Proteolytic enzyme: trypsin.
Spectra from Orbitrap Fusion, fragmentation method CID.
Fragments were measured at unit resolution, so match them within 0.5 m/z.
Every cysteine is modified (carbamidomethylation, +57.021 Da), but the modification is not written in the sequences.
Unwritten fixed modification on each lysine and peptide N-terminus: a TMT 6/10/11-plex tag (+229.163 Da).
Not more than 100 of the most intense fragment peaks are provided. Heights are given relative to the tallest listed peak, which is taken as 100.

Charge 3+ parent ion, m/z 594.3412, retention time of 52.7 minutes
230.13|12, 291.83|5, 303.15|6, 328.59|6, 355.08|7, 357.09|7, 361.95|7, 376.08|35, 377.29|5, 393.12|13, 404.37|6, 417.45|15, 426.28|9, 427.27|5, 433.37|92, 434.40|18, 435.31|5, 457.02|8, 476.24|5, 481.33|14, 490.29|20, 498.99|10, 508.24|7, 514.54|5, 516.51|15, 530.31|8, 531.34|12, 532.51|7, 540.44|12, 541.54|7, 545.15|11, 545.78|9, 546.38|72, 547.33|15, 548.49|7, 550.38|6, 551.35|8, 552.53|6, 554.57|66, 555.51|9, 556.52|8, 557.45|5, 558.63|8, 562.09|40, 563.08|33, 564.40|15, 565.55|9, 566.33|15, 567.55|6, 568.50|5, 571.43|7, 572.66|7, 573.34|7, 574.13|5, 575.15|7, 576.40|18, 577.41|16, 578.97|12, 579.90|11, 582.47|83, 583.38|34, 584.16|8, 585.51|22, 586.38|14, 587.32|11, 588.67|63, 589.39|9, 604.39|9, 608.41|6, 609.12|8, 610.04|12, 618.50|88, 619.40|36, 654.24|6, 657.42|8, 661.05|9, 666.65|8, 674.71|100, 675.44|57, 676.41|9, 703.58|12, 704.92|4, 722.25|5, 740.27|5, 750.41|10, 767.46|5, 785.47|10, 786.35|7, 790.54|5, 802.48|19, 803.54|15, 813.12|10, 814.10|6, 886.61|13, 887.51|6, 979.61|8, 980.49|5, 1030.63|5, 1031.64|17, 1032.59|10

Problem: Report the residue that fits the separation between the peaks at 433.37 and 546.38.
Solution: Here the gap is 113.01, a match for leucine or isoleucine (L/I) with its residue mass of 113.08.

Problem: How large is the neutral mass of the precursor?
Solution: Neutral mass = 3 × (m/z − 1.00728) = 1780.002 Da.

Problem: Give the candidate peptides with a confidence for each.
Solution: QSHPATQQQLGK [firm, 99%]

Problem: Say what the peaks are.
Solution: 433.37 -> y2, 546.38 -> y3, 802.48 -> y5, 1031.64 -> y7, 516.51 -> y7++, 582.47 -> b3, 750.41 -> b5, 426.28 -> b6++, 979.61 -> b7, 490.29 -> b7++, 554.57 -> b8++, 618.50 -> b9++, 657.42 -> y4-NH3, 785.47 -> y5-NH3, 564.40 -> b3-H2O, 481.33 -> b7-H2O++, 674.71 -> b10++ or y4, 703.58 -> b11++ or y11-H2O++, 588.67 -> precursor-H2O+++, 434.40 -> y2 iso1, 547.33 -> y3 iso1, 583.38 -> b3 iso1, 980.49 -> b7 iso1, 1032.59 -> y7 iso1